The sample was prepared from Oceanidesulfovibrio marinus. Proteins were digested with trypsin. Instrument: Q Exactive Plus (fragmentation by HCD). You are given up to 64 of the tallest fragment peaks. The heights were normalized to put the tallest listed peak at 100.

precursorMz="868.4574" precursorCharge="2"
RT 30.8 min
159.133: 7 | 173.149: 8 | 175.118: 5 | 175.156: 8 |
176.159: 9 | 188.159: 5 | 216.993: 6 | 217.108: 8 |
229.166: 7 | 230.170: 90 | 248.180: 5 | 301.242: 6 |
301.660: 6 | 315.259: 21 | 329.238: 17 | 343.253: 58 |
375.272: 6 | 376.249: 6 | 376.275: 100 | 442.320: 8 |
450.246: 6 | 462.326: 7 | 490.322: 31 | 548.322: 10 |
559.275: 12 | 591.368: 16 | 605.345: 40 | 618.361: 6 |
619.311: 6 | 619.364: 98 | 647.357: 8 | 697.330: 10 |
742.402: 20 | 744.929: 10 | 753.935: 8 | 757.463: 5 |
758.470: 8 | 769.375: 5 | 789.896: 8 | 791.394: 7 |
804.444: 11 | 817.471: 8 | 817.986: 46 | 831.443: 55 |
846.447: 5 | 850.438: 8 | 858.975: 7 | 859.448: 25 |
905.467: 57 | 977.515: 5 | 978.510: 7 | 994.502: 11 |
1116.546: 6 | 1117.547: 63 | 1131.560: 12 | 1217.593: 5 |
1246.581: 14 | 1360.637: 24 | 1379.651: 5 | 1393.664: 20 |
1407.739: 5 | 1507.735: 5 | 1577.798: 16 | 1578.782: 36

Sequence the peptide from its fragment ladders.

A neutral mass of 1734.900 Da follows from the precursor at m/z 868.4574 with charge 2+.

y series | from C-terminus | start H2O + H+ (19.018):
y1 376.275: +357.257 = K(+229.16)
y3 548.322: +172.047 = perhaps D + G (order unknown)
y4 605.345: +57.023 = G
y5 742.402: +137.057 = H
y6 905.467: +163.065 = Y
y8 1117.547: +212.080 = perhaps D + P (order unknown)
y9 1246.581: +129.034 = E
y10 1393.664: +147.083 = F
MH+ - last y ion: 342.24 = L/I with the terminal +229.16

The b series goes from the N-terminus, and its starting value is a proton (1.007):
b1 343.253: +342.246 = L/I with the terminal +229.16
b2 490.322: +147.069 = F
b3 619.364: +129.042 = E
b5 831.443: +212.079 = perhaps D + P (order unknown)
b6 994.502: +163.059 = Y
b7 1131.560: +137.058 = H
b ion 1360.637: +229.077 = perhaps D + N (order unknown)
Remaining mass between the last b ion and MH+ - H2O: 357.26 = K(+229.16)

From these steps alone: [TMT6plex]-LFE{212.079}YHG{172.047}K[TMT6plex]. Each L may be isoleucine.

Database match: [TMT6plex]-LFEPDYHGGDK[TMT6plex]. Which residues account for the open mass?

212.079 Da is PD, whose residues add up to 212.080.
172.047 Da is GD, whose residues add up to 172.048.
Total: 1734.898 Da calculated, 1734.900 Da from the precursor.

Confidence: high
Peak labels: intact tag 230.170, a1 315.259, b1 343.253, y1 376.275, a2 462.326, b2 490.322, y3 548.322, y8++ 559.275, a3 591.368, y4 605.345, b3 619.364, y10++ 697.330, y5 742.402, b5 831.443, p-H2O++ 859.448, y6 905.467, b6 994.502, y8 1117.547, b7 1131.560, y9 1246.581, b10 1360.637, y10 1393.664